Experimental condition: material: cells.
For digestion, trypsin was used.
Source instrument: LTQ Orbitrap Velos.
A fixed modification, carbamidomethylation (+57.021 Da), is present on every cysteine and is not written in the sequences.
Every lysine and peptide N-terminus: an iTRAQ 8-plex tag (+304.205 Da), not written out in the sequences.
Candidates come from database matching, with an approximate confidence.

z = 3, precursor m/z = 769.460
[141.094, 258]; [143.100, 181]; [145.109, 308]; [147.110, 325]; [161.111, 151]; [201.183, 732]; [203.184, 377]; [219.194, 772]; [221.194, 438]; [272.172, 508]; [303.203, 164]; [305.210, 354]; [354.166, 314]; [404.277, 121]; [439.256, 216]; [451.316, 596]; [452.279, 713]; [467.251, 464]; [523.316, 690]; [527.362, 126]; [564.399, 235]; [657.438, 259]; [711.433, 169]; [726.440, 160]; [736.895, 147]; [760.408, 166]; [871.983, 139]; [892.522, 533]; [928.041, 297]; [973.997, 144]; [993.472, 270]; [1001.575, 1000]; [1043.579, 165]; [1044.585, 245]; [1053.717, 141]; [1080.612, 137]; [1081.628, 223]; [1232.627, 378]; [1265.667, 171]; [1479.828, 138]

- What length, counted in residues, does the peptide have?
  Residue count: 12.

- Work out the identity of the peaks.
  451.32 y1
564.40 y2
1053.72 y4
527.36 y4++
657.44 y6++
892.52 y10++
928.04 y11++
452.28 b1
523.32 b2
993.47 b6
871.98 b10++
305.21 cleaved tag

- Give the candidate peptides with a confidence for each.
  FAPEEDFLGKLK
ID confidence: very high, 99%

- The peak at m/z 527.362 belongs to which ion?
  The peak at m/z 527.362 is the ion y4++, which here means the last 4 residues (GKLK), charge 2+.

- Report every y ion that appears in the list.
  y1, y2, y4, y6, y10 and y11.

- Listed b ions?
  b1, b2, b6 and b10.